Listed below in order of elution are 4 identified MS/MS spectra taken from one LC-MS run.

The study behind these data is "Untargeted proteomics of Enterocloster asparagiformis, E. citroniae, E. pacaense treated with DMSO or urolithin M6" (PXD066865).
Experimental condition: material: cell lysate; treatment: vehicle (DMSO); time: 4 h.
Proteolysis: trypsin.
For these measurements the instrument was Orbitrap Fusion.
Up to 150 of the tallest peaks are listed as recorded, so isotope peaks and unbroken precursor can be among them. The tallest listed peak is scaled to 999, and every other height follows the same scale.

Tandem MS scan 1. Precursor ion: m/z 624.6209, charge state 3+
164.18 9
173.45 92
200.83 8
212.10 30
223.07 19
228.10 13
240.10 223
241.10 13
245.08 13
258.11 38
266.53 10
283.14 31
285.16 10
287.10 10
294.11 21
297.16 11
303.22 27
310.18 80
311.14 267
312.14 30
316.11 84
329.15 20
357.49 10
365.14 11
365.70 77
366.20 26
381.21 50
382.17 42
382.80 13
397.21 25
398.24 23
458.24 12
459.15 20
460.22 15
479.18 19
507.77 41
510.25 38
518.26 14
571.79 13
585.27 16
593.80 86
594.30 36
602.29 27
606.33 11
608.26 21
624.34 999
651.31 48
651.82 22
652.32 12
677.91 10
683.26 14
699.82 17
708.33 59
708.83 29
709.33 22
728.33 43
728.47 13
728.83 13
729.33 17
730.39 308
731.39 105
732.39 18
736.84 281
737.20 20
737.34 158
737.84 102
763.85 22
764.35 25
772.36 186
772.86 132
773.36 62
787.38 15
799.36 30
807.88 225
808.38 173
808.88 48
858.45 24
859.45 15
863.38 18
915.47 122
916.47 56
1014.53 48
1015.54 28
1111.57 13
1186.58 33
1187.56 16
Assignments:
b2-H2O: 240.10
b2-H2O isotope: 241.10
b2: 258.11
internal-GQP: 283.14
internal-VGQ: 285.16
internal-GND: 287.10
y2: 303.22
b3-H2O: 311.14
b3-H2O isotope: 312.14
b3: 329.15
y6++: 365.70
y6++ isotope: 366.20
b4-H2O: 382.17
y8++: 458.24
y9++: 507.77
y11++: 593.80
y11++ isotope: 594.30
y12++: 651.31
y13-NH3++: 699.82
y13++: 708.33
y13++ isotope: 708.83
y13++ 2nd isotope: 709.33
y14-NH3++: 728.33
y14-NH3++ isotope: 728.83
y14-NH3++ 2nd isotope: 729.33
y6: 730.39
y6 isotope: 731.39
y6 2nd isotope: 732.39
y14++: 736.84
y14++ isotope: 737.34
y14++ 2nd isotope: 737.84
y15-NH3++: 763.85
y15-NH3++ isotope: 764.35
y15++: 772.36
y15++ isotope: 772.86
y15++ 2nd isotope: 773.36
y16-NH3++: 799.36
y16++: 807.88
y16++ isotope: 808.38
y16++ 2nd isotope: 808.88
y7: 858.45
y7 isotope: 859.45
b17++: 863.38
y8: 915.47
y8 isotope: 916.47
y9: 1014.53
y9 isotope: 1015.54
y11: 1186.58
Match: EQAAGNDGDVGQPSNERK
Chance of being right: 0.99
Calculated monoisotopic mass: 1870.8405 Da; Cleavages seen: 12 of 17; Protein's organism: Enterocloster hominis; Order not fixed by the main ion series: E1-Q2, G8-D9, P13-E16

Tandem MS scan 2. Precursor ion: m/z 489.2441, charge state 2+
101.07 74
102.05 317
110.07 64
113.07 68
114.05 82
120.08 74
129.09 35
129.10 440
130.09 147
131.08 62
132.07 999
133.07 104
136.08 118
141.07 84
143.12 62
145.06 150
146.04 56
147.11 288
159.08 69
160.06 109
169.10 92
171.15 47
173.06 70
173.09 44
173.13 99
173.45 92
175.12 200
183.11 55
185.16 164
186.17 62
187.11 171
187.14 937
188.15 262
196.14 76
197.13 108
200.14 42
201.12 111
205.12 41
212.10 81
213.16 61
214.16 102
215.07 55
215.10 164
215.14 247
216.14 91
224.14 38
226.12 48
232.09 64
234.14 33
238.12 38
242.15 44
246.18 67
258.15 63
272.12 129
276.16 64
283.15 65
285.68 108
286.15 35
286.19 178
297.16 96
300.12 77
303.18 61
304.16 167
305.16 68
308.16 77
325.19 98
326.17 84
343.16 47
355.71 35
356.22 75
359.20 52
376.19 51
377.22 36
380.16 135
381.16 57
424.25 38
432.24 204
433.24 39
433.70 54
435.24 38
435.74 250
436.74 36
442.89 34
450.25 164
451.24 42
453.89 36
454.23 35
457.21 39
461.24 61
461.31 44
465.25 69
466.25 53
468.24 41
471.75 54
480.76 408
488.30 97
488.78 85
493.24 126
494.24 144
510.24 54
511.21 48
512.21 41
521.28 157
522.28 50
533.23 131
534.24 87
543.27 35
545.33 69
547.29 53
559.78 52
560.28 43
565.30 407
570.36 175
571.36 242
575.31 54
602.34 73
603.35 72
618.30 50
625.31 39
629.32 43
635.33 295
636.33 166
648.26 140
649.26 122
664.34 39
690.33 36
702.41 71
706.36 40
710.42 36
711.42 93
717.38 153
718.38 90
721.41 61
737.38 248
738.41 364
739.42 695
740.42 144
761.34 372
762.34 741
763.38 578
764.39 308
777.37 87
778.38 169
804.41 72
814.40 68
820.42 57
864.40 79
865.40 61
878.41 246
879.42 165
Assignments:
Q immonium: 101.07
F immonium: 120.08
y1: 175.12
a2: 187.11
b2: 215.10
b3: 272.12
y2-NH3: 286.15
y2: 303.18
b4: 343.16
y3: 450.25
b6-NH3: 511.21
y4: 521.28
y4 isotope: 522.28
y5-NH3: 618.30
y5: 635.33
y5 isotope: 636.33
y6: 706.36
y7: 763.38
y8: 878.41
y8 isotope: 879.42
Match: VDGANAFQR
Chance of being right: 0.99
Calculated monoisotopic mass: 976.4726 Da; Cleavages seen: 8 of 8; Protein's organism: Enterocloster hominis; Order not fixed by the main ion series: none

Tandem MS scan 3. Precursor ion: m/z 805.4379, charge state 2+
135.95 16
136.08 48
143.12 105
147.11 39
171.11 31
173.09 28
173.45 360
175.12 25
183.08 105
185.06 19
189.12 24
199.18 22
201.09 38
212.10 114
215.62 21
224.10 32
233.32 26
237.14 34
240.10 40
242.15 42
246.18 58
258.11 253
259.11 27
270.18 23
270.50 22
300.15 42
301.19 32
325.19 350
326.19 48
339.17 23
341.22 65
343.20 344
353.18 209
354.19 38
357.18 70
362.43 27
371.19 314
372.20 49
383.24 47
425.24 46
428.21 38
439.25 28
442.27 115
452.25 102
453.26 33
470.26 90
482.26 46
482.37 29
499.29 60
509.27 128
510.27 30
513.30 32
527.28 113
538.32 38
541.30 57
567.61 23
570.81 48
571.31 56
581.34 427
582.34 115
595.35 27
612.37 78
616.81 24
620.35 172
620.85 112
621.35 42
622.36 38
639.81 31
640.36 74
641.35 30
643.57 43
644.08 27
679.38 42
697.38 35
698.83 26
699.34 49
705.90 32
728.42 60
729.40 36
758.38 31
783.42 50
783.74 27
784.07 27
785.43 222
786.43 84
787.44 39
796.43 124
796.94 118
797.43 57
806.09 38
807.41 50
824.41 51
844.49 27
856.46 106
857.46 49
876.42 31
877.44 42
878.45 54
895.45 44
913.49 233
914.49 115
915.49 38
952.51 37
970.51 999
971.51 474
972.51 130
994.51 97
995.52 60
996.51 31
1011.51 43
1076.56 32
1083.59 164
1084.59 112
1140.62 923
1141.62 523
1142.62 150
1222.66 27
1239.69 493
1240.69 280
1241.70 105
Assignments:
internal-GI-CO: 143.12
y1: 147.11
internal-GI: 171.11
a2: 173.09
b2-H2O: 183.08
b2: 201.09
internal-HV: 237.14
b3-H2O: 240.10
internal-AGI: 242.15
y2: 246.18
b3: 258.11
b3 isotope: 259.11
internal-GIV: 270.18
internal-AGIV: 341.22
a4: 343.20
b4-H2O: 353.18
b4-H2O isotope: 354.19
b4: 371.19
b4 isotope: 372.20
y3: 383.24
a5: 442.27
b5-H2O: 452.25
b5-H2O isotope: 453.26
b5: 470.26
a6: 499.29
b6-H2O: 509.27
b6-H2O isotope: 510.27
b6: 527.28
y12++: 570.81
y12++ isotope: 571.31
y5: 581.34
y5 isotope: 582.34
a7: 612.37
y13++: 620.35
y13++ isotope: 620.85
y13++ 2nd isotope: 621.35
b7: 640.36
b8-H2O: 679.38
y6: 728.42
y7: 785.43
y7 isotope: 786.43
y7 2nd isotope: 787.44
precursor-H2O++: 796.43
precursor-H2O++ isotope: 796.94
precursor-H2O++ 2nd isotope: 797.43
y8: 856.46
y8 isotope: 857.46
y9: 913.49
y9 isotope: 914.49
y9 2nd isotope: 915.49
y10-H2O: 952.51
y10: 970.51
y10 isotope: 971.51
y10 2nd isotope: 972.51
y11: 1083.59
y11 isotope: 1084.59
y12: 1140.62
y12 isotope: 1141.62
y12 2nd isotope: 1142.62
y13-NH3: 1222.66
y13: 1239.69
y13 isotope: 1240.69
y13 2nd isotope: 1241.70
Match: EAGIVGLGGAGFPTHVK
Chance of being right: 0.99
Calculated monoisotopic mass: 1608.8624 Da; Cleavages seen: 14 of 16; Order not fixed by the main ion series: E1-A2, P13-T14

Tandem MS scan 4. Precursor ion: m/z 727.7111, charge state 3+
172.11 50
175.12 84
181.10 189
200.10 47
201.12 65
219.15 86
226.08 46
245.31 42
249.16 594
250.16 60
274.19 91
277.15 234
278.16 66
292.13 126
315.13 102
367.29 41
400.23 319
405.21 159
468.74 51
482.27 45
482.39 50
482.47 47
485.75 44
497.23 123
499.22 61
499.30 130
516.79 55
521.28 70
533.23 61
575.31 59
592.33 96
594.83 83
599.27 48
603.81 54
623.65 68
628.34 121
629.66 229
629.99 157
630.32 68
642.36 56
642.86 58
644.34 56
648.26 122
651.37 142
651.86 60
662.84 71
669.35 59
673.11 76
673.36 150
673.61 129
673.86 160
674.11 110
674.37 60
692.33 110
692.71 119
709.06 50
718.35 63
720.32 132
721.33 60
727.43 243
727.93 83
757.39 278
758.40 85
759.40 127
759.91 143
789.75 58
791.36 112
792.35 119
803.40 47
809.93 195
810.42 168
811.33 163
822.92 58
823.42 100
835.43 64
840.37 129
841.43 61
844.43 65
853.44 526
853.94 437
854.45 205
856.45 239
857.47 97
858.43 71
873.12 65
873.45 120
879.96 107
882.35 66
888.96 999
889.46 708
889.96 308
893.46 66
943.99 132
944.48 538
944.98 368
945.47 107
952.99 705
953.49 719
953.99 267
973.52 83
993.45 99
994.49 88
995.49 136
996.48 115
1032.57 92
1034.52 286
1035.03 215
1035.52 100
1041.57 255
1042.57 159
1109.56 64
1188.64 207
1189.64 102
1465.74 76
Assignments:
y1: 175.12
a2: 249.16
a2 isotope: 250.16
b2: 277.15
b2 isotope: 278.16
internal-YQ: 292.13
y3: 400.23
b3: 405.21
y4-NH3: 482.27
y4: 499.30
y9++: 521.28
y10++: 594.83
y5: 628.34
y11-H2O++: 642.36
y11-H2O++ isotope: 642.86
y11++: 651.37
y6: 757.39
y6 isotope: 758.40
y13++: 759.40
y13++ isotope: 759.91
y14++: 809.93
y15-H2O++: 844.43
y15++: 853.44
y15++ isotope: 853.94
y15++ 2nd isotope: 854.45
y7: 856.45
y16-H2O++: 879.96
y16++: 888.96
y16++ isotope: 889.46
y16++ 2nd isotope: 889.96
y17-H2O++: 943.99
y17-NH3++: 944.48
y17-NH3++ isotope: 944.98
y17++: 952.99
y17++ isotope: 953.49
y17++ 2nd isotope: 953.99
b18-NH3++: 995.49
y18++: 1034.52
y18++ isotope: 1035.03
y18++ 2nd isotope: 1035.52
y9: 1041.57
y9 isotope: 1042.57
y10: 1188.64
Match: IYQASTSELFGKVEEVPQR
Chance of being right: 0.99
Calculated monoisotopic mass: 2180.1113 Da; Cleavages seen: 15 of 18; Protein's organism: [Clostridium] asparagiforme; Order not fixed by the main ion series: S7-E8, G11-K12, P17-Q18